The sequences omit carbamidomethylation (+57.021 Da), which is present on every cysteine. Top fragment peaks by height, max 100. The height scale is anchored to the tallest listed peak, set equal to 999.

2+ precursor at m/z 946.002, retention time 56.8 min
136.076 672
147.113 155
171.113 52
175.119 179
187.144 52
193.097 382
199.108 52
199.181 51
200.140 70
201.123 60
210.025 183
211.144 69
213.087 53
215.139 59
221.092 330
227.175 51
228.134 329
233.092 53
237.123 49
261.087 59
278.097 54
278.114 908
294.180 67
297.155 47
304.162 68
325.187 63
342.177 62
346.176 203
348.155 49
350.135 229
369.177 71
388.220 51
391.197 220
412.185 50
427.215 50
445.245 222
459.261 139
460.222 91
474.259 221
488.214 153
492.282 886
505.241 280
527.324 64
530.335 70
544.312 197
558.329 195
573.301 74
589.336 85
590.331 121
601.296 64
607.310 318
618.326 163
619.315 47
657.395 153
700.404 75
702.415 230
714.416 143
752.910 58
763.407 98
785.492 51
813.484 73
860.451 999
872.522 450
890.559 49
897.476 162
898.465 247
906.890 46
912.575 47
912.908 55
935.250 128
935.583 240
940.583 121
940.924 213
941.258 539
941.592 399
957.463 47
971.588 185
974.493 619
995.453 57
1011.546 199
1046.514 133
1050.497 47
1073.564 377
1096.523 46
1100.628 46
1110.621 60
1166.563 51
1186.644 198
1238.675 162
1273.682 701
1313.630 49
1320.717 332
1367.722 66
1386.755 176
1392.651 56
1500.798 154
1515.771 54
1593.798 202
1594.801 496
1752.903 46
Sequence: YNLNISLVNPGVDPTFK
Probability correct: 99%
Other possibilities: none close
Matched intensity: 47%; Taxon: Synechocystis sp.; Precursor neutral mass: 1889.989 Da; Order not fixed by the main ion series: Y1-N2, G11-V12, P14-T15
Ion assignments: 147.113 is y1, 294.180 is y2, 492.282 is y4, 607.310 is y5, 763.407 is y7, 860.451 is y8, 974.493 is y9, 1073.564 is y10, 1186.644 is y11, 1273.682 is y12, 1386.755 is y13, 1500.798 is y14, 278.114 is b2, 391.197 is b3, 505.241 is b4, 618.326 is b5, 957.463 is y9-NH3, 261.087 is b2-NH3, 488.214 is b4-NH3, 601.296 is b5-NH3, 590.331 is a5, 171.113 is int(PT-CO), 199.108 is int(PT), 200.140 is int(NL-CO), 201.123 is int(IS), 213.087 is int(DP), 228.134 is int(NL), 342.177 is int(NLN), 346.176 is int(PTF), 369.177 is int(PGVD), 136.076 is Y immonium

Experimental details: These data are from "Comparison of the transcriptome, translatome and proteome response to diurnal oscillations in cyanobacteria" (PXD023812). Sample origin: Synechocystis sp. PCC 6803 substr. GT-I. Conditions of this sample: strain: PCC 6803 substrain GT-I; material: cells; medium: BG-11; setting: turbidostat photobioreactor, artificial day-night light regime, 7% CO2. The proteins were cleaved with trypsin. Spectra were recorded on Q Exactive HF using HCD fragmentation.